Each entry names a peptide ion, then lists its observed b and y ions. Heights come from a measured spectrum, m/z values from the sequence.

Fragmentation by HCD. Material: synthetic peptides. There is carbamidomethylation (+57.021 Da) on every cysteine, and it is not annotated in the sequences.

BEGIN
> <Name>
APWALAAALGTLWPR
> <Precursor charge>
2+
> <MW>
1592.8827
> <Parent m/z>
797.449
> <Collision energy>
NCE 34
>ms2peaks
169.097  19 b2
175.119  11 y1
272.172  21 y2
355.176  69 b3
426.214  43 b4
458.251  11 y3
539.298  20 b5
571.335  6 y4
610.335  15 b6
672.383  8 y5
681.372  9 b7
729.404  38 y6
752.409  4 b8
842.488  31 y7
913.525  43 y8
984.562  67 y9
1055.600  100 y10
1168.684  52 y11
1239.721  43 y12
1425.800  16 y13
END

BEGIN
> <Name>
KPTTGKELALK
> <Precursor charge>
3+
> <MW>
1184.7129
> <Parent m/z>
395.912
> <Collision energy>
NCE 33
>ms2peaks
147.113  100 y1
226.155  15 b2
243.140  12 b5++
260.197  33 y2
327.203  6 b3
331.234  28 y3
428.250  39 b4
444.318  31 y4
463.769  85 b9++
480.790  16 y9++
485.272  20 b5
520.311  23 b10++
529.316  50 y10++
573.361  25 y5
613.367  11 b6
742.409  7 b7
758.477  28 y7
855.493  6 b8
859.525  42 y8
926.531  7 b9
960.572  29 y9
END

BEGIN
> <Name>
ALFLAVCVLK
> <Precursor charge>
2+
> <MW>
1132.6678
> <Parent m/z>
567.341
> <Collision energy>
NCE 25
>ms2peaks
147.113  18 y1
185.128  38 b2
260.197  11 y2
332.197  56 b3
359.265  3 y3
445.281  11 b4
475.281  36 y8++
516.318  12 b5
519.296  20 y4
615.386  6 b6
618.364  40 y5
689.401  100 y6
802.486  58 y7
874.486  4 b8
949.554  65 y8
987.570  3 b9
END

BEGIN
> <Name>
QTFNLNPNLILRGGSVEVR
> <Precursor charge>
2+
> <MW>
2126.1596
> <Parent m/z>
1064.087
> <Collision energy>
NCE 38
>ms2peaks
175.119  61 y1
230.114  21 b2
274.187  100 y2
377.182  4 b3
403.230  3 y3
491.225  12 b4
646.352  3 y6
703.373  29 y7
705.415  14 y13++
718.352  3 b6
1198.727  3 y11
END

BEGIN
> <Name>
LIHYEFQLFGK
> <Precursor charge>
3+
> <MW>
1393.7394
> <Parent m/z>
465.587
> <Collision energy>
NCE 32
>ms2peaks
147.113  29 y1
204.134  100 y2
328.674  5 b5++
351.203  88 y3
364.234  46 b3
464.287  70 y4
527.298  20 b4
584.793  7 y9++
592.345  12 y5
656.340  57 b5
739.414  8 y6
803.409  20 b6
931.467  9 b7
1031.520  6 y8
END

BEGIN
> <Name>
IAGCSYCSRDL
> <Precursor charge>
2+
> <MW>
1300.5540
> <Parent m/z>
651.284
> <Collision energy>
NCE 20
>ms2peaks
185.128  57 b2
242.150  14 b3
247.129  7 y2
402.181  21 b4
403.230  7 y3
489.213  6 b5
490.262  23 y4
528.224  12 b9++
530.713  9 y8++
559.224  76 y9++
585.737  39 b10++
594.742  47 y10++
650.293  34 y5
652.276  8 b6
812.307  8 b7
813.356  35 y6
899.339  4 b8
900.388  61 y7
1055.440  8 b9
1060.419  12 y8
1117.440  100 y9
1188.477  27 y10
END